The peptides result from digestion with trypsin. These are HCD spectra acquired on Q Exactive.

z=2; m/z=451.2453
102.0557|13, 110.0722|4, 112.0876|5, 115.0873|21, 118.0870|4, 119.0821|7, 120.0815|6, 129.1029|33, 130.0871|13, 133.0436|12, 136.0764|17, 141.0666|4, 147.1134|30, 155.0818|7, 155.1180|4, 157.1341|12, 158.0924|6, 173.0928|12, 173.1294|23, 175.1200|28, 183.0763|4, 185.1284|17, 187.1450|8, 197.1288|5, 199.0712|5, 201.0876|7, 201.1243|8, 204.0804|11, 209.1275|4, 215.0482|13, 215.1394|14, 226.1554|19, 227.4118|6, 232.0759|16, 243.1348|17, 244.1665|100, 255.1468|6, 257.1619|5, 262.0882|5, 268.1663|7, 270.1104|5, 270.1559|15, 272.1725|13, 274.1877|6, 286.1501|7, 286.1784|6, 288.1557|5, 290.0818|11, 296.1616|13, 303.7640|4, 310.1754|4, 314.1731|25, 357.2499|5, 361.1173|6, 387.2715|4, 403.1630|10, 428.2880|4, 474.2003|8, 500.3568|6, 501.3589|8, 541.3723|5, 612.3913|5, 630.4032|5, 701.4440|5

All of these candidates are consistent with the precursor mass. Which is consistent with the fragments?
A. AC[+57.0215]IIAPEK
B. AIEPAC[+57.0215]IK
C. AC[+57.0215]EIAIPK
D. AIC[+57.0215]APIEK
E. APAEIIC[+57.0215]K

Choose C, AC[+57.0215]EIAIPK. Compare the matched b and y ions: 2 for A, 3 for B, 8 for C, 2 for D and 1 for E.

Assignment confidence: 99%
Assigned peaks: 147.1134 -> y1 | 244.1665 -> y2 | 357.2499 -> y3 | 428.2880 -> y4 | 541.3723 -> y5 | 232.0759 -> b2 | 361.1173 -> b3 | 474.2003 -> b4 | 129.1029 -> y1-18 | 130.0871 -> y1-17 | 226.1554 -> y2-18 | 204.0804 -> a2 | 296.1616 -> internal EIA-18 | 314.1731 -> internal EIA | 403.1630 -> internal C[+57.0215]EI | 102.0557 -> imm. E | 133.0436 -> imm. C(cam)